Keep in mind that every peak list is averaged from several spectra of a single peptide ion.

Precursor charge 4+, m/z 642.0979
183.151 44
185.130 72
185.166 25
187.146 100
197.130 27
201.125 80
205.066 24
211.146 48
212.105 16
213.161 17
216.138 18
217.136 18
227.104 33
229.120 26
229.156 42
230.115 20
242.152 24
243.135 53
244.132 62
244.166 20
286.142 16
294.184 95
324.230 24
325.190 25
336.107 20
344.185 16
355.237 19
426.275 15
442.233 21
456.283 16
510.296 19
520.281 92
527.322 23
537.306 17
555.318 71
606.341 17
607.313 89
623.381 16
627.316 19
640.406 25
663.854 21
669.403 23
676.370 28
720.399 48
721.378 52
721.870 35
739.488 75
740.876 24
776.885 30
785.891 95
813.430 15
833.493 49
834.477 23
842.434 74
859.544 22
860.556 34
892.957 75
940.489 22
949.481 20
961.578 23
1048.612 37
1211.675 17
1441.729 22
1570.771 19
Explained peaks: y2+ 294.184, y4+ 520.281, y5+ 607.313, y6+ 720.399, y8+ 961.578, y9+ 1048.612, y10+ 1211.675, y10++ 606.341, y11++ 663.854, y12+ 1441.729, y13+ 1570.771, y13++ 785.891, y14++ 842.434, y15++ 892.957, b2+ 185.130, b6+ 555.318, y13-H2O++ 776.885, y16-H2O++ 940.489, b6-H2O+ 537.306, a6+ 527.322, LS internal 201.125, SK internal 216.138, PE internal 227.104, AGL internal 242.152, LE internal 243.135, TLE internal 344.185, AGLL internal 355.237
Possible sequences:
  LALEAGLLTLEDDYSKLLSPEFK	99%
Matched intensity: 52% | Bonds covered: 14 of 22

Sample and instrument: The material is from Escherichia coli. Spectra were acquired by HCD fragmentation.